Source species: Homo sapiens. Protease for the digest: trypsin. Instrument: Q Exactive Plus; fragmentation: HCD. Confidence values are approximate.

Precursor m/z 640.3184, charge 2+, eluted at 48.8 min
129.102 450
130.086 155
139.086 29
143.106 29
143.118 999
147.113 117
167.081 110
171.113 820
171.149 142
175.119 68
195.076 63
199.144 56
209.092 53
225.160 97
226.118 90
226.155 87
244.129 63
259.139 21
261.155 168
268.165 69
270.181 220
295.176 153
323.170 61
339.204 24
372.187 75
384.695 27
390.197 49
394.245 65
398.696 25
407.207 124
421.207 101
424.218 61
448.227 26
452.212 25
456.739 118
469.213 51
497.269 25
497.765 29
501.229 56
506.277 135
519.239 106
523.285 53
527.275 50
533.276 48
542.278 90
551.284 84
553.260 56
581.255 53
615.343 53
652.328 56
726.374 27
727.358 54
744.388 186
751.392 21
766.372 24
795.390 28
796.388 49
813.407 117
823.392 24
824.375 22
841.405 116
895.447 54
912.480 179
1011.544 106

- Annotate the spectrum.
  y1-H2O: 129.102
y1-NH3: 130.086
a2: 143.118
y1: 147.113
b2: 171.113
internal VV-CO: 171.149
internal VV: 199.144
internal PK: 226.155
y2-NH3: 244.129
y2: 261.155
b3: 270.181
y3-H2O: 372.187
y3: 390.197
y7-H3PO4²⁺: 407.207
y8-H3PO4²⁺: 456.739
y4-H2O: 501.229
y9-H3PO4²⁺: 506.277
y4: 519.239
y6-H2O: 726.374
y6-NH3: 727.358
y6: 744.388
y7-H3PO4: 813.407
y8-H3PO4: 912.480
y9-H3PO4: 1011.544

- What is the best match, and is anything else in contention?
  AVVVS[+79.9663]PKEENK
Conf.: 99%
Also possible: none in contention

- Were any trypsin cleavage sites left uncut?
  Uncut after K7; total 1.